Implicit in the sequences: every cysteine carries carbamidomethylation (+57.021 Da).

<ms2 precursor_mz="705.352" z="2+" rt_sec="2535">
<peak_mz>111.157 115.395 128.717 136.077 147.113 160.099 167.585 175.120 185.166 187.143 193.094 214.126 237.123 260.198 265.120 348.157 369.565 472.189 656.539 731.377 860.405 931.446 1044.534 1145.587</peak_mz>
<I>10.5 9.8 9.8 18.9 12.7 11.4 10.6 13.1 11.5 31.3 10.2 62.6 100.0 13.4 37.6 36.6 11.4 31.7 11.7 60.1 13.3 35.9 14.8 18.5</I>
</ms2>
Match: TYTIAEPCVDIK - confident
Modifications: only the fixed ones; Formula: C62H100N14O21S; Intensity explained: 66%; Measured neutral mass: 1408.689 Da; Residues the ladder does not order: T1-Y2, P7-D10
Matched peaks: Y immonium at 136.077; y1 at 147.113; a2 at 237.123; y2 at 260.198; b2 at 265.120; b3-H2O at 348.157; internal PCVD at 472.189; y6 at 731.377; y7 at 860.405; y8 at 931.446; y9 at 1044.534; y10 at 1145.587

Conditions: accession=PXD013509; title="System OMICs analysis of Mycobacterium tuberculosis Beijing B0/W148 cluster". The sample was obtained from Mycobacterium tuberculosis. Peptides were generated by digestion with trypsin. MS instrument: Q Exactive.